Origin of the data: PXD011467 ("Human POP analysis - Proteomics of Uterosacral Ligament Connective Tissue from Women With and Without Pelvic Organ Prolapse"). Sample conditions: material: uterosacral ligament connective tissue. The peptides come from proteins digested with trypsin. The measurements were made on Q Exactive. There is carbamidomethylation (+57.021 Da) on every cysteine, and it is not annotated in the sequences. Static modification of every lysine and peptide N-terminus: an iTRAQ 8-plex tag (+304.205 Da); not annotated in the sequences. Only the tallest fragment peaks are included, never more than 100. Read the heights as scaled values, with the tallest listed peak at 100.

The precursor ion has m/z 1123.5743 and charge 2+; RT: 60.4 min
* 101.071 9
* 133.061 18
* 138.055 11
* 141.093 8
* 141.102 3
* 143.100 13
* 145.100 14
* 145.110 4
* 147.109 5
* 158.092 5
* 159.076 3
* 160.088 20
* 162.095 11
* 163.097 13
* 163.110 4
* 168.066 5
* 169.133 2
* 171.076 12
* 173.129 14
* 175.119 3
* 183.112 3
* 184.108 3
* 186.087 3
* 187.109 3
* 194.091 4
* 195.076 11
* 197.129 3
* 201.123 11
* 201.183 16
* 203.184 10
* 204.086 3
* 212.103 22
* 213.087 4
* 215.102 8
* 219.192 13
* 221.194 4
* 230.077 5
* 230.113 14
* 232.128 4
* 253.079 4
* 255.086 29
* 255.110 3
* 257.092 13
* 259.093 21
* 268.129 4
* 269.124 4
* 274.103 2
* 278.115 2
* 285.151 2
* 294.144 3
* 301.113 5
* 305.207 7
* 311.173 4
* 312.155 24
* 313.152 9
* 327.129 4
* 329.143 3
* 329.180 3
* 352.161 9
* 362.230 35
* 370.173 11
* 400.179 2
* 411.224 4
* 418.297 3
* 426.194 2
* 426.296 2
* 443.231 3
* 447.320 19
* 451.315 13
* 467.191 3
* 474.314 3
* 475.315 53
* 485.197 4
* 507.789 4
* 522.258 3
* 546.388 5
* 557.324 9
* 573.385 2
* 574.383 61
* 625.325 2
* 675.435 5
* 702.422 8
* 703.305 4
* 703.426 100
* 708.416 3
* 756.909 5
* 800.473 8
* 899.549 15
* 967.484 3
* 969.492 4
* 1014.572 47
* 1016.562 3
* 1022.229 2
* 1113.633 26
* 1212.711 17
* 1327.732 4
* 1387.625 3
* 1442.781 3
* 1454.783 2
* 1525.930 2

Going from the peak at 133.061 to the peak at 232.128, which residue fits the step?
The spacing of 99.067 matches valine (V), whose residue mass is 99.068.

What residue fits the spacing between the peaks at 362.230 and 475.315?
Observed difference: 113.085. Matching residue: leucine or isoleucine (L/I). Residue mass: 113.084.

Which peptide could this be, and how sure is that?
GLVEPVDVVDNADGTQTVN
Confidence in the match: confident

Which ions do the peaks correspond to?
101.071 = imm Q, 133.061 = y1, 158.092 = int NA-28, 159.076 = int GT, 169.133 = int PV-28, 173.129 = int TV-28, 183.112 = int TV-18, 186.087 = int NA, 197.129 = int PV, 201.123 = int TV, 212.103 = int TQ-18, 215.102 = y2-17, 230.077 = int DN, 230.113 = int TQ, 232.128 = y2, 274.103 = int DGT, 301.113 = int DNA, 312.155 = int PVD, 329.143 = int VDN, 329.180 = int QTV, 362.230 = b1, 400.179 = int VDNA, 411.224 = int PVDV, 447.320 = a2, 475.315 = b2, 546.388 = a3, 574.383 = b3, 675.435 = a4, 703.426 = b4, 800.473 = b5, 899.549 = b6, 1014.572 = b7, 1113.633 = b8, 1212.711 = b9, 1327.732 = b10

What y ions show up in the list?
y1 and y2.

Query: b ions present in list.
b1, b2, b3, b4, b5, b6, b7, b8, b9 and b10.

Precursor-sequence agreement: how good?
-1.8 ppm, based on a calculated m/z of 1123.5763.

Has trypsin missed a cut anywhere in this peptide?
The peptide contains none.